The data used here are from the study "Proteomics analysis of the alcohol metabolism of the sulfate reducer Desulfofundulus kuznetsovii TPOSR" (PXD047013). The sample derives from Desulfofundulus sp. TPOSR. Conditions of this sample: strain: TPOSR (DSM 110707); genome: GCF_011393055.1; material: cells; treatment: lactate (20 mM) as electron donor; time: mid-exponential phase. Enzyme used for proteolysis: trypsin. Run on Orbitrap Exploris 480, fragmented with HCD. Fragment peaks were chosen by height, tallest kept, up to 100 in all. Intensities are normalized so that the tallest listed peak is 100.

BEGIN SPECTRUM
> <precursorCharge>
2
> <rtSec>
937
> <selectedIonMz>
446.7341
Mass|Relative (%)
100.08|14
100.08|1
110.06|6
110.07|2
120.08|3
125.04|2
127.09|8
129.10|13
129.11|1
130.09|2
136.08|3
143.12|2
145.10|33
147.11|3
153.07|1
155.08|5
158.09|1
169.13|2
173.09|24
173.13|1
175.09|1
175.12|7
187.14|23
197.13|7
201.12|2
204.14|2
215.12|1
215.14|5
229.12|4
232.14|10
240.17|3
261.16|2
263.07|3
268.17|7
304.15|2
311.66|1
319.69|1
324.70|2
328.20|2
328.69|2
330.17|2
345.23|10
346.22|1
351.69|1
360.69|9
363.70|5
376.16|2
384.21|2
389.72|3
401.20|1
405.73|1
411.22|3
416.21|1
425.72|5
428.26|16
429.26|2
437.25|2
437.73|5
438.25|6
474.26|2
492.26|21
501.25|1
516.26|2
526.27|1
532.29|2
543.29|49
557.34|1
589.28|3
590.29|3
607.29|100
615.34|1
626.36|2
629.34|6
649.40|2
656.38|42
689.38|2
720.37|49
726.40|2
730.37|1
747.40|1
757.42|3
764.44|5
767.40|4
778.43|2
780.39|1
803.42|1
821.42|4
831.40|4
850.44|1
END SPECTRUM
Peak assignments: 175.12 y1 +R, 232.14 y2 +G, 345.23 y3 +L, 492.26 y4 +M[Oxidation], 607.29 y5 +D, 304.15 y5^2, 720.37 y6 +I, 360.69 y6^2, 821.42 y7 +T, 173.09 b2 +AT, 401.20 b4 +ID, 158.09 y1-NH3, 215.12 y2-NH3, 328.20 y3-NH3, 428.26 y4-CH4SO, 543.29 y5-CH4SO, 589.28 y5-H2O, 656.38 y6-CH4SO, 328.69 y6-CH4SO^2, 351.69 y6-H2O^2, 757.42 y7-CH4SO, 803.42 y7-H2O, 155.08 b2-H2O, 268.17 b3-H2O, 145.10 a2, 437.73 precursor-H2O^2, 187.14 internal TI-CO, 197.13 internal TI-H2O, 201.12 internal ID-CO, 215.14 internal TI, 229.12 internal ID, 263.07 internal DM[Oxidation], 330.17 internal TID, 129.11 Imm-R
Top candidate: ATIDM[Oxidation]LGR
Posterior probability: 99%
Elemental formula: C36H65N11O13S; Precursor error: +5.9 ppm; Intensity explained: 75%; Bonds covered: 7 of 7; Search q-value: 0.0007